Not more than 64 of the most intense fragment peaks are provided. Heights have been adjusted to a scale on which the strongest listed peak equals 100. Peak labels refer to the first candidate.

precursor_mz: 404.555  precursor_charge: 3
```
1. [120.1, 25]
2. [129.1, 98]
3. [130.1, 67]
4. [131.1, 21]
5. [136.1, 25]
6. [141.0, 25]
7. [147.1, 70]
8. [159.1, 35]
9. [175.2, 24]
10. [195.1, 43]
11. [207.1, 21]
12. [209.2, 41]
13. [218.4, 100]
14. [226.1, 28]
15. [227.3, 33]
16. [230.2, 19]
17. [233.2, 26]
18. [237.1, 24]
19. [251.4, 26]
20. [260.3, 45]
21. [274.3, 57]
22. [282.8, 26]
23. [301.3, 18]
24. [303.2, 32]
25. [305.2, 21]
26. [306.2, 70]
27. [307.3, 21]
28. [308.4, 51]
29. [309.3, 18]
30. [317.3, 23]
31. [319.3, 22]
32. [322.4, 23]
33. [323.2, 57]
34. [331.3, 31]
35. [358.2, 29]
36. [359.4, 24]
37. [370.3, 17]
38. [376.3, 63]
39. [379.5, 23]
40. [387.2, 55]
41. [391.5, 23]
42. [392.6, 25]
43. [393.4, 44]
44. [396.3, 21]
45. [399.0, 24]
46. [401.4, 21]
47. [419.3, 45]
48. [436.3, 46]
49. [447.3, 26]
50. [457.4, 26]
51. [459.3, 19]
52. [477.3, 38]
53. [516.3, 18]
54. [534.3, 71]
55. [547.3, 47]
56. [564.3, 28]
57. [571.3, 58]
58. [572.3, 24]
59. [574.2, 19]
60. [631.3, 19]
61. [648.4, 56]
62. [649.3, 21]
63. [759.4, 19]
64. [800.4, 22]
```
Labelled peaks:
129.1 y(1)-H2O+
147.1 y(1)+
282.8 b(5)++
301.3 y(3)-H2O+
305.2 b(3)-H2O+
319.3 y(3)+
323.2 b(3)+
358.2 y(4)-H2O+
376.3 y(4)+
436.3 b(4)+
447.3 b(9)++
459.3 y(5)-H2O+
477.3 y(5)+
534.3 y(6)+
547.3 b(5)-NH3+
564.3 b(5)+
631.3 y(7)-NH3+
648.4 y(7)+
649.3 y(7)+ isotope
759.4 y(8)-NH3+
Matches:
1. KGHLQNGTGTAK (99%)
Modified residues: none | Backbone bonds with an ion: 8 of 11 | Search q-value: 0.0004 | Organism: Ruminiclostridium cellulolyticum | Residues whose order the peaks leave open: K1-H3, T10-A11

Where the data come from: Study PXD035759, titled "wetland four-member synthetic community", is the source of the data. Experimental condition: organism: Ruminiclostridium cellulolyticum + Desulfovibrio vulgaris + Methanospirillum hungatei + Methanosaeta concilii; strain: H10 + Hildenborough + JF-1 + GP6; material: cells (quad-culture cell pellet); medium: modified VM medium with 10 g/L cellulose. The enzyme used for digestion was trypsin. Acquired on LTQ Orbitrap Elite with HCD. Fragment tolerance: 0.5 m/z.